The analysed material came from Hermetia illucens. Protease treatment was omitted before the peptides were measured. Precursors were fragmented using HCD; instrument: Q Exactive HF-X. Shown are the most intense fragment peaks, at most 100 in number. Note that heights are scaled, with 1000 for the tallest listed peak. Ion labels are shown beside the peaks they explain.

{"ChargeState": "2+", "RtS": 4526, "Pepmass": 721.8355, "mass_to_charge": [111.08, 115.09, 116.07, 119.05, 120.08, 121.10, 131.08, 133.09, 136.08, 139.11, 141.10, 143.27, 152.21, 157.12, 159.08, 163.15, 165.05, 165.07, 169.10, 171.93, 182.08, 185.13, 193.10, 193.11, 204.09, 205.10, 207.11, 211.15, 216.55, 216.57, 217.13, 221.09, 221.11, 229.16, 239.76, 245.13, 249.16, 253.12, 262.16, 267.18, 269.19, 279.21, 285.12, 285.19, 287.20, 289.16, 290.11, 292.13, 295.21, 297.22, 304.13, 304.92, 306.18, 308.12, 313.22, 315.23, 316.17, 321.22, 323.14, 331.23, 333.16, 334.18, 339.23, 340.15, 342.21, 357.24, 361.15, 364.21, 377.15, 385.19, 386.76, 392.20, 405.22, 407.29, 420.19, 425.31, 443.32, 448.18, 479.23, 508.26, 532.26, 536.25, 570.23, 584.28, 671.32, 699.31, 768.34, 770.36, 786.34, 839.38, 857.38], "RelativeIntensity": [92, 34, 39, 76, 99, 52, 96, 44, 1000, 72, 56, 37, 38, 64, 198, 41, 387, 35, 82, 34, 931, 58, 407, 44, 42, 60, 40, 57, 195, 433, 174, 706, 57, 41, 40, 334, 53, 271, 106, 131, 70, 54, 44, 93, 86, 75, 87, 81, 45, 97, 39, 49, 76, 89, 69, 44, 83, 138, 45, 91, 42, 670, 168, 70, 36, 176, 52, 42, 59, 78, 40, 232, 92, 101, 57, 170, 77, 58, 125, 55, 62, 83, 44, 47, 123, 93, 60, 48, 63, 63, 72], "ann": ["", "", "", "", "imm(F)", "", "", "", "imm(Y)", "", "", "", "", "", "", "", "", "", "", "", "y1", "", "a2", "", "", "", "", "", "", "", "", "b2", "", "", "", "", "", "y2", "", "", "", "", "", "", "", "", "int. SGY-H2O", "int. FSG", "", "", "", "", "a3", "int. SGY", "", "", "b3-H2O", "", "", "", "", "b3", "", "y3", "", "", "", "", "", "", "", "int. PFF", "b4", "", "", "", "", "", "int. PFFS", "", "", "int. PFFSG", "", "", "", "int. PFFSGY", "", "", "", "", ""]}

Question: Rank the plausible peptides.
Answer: GYIAPFFSGYSAY
Assignment confidence: 0.99

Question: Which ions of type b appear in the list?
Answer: b2, b3 and b4.